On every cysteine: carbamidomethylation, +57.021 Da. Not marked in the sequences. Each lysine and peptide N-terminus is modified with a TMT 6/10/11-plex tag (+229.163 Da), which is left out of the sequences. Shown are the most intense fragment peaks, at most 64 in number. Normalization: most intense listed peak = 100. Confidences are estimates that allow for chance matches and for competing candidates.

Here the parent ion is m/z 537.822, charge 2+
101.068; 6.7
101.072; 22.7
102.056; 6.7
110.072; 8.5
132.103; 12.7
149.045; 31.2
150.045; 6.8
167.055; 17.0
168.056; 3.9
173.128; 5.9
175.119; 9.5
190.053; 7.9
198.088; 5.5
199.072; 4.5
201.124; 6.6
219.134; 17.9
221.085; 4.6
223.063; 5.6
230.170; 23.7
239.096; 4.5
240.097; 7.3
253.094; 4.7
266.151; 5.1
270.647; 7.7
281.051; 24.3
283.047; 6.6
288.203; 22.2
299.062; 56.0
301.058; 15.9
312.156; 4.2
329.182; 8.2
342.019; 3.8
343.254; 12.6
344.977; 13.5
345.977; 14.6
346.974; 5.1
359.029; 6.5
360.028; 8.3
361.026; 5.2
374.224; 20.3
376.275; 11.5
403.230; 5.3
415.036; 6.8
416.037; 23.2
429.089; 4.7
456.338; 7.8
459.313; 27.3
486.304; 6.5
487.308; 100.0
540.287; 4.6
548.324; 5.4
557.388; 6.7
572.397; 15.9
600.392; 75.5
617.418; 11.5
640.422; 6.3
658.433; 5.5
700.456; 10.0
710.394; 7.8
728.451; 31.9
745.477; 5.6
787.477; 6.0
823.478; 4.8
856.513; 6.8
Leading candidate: GSLLQQSL (prob. 99%)
Mods: only the fixed ones
Chemical formula: C44[13C]4H84N11[15N]O15
Calculated mass: 1073.6284 Da
Intensity explained: 44%
Observed mass: 1073.629 Da
Order not fixed by the main ion series: G1-S2
Explained peaks: {"Q immonium": 101.072, "y1": 132.103, "y2-H2O": 201.124, "y2": 219.134, "tag ion": 230.170, "y3-H2O": 329.182, "b2": 374.224, "a3": 459.313, "b3": 487.308, "a4": 572.397, "b4": 600.392, "a5": 700.456, "b5": 728.451, "b6": 856.513}

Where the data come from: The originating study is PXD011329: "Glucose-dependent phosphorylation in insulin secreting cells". Taxon: Rattus norvegicus. Sample details: strain: INS-1E; material: cell lysate; medium: Krebs-Ringer bicarbonate HEPES buffer; multiplexed conditions: high glucose 16.7 mM and low glucose 2.5 mM at 5, 30 and 60 min. Protein digestion was performed with trypsin. Acquisition was done on LTQ Orbitrap Elite.